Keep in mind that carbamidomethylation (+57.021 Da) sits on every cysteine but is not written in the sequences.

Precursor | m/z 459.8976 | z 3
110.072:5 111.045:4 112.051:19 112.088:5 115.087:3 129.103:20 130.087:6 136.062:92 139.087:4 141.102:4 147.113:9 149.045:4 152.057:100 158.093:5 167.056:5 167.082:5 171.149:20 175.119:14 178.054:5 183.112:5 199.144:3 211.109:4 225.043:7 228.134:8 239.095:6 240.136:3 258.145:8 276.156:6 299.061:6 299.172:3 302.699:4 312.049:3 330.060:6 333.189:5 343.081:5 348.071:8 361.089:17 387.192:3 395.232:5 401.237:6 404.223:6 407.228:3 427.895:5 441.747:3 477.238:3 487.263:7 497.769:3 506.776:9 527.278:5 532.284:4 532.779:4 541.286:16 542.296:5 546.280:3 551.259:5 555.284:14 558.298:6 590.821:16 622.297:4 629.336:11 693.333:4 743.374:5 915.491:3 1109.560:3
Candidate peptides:
1. VVS[Phospho]PPREKEEK: 99%
PTMs: phosphorylation on S3
Chemical formula: C56H97N16O22P
Calculated monoisotopic mass: 1376.6701 Da
Precursor error: +0.6 ppm
Explained intensity: 21%
Annotated peaks: 147.113 (y1) | 276.156 (y2) | 915.491 (y7) | 506.776 (y8++) | 199.144 (b2) | 129.103 (y1-H2O) | 130.087 (y1-NH3) | 258.145 (y2-H2O) | 387.192 (y3-H2O) | 497.769 (y8-H2O++) | 541.286 (y9-H3PO4++) | 590.821 (y10-H3PO4++) | 171.149 (a2) | 112.088 (Imm-R-NH3)

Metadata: Sample organism: Neurospora crassa. The sample: strain: FGSC 2489; genotype: wild type; medium: Vogel's salts, pre-grown on 2% sucrose; treatment: glucomannodextrins; dose: 2 mM; time: 2 minute; extract: IMAC phosphopeptide enrichment. Measurements were performed with Q Exactive as the instrument.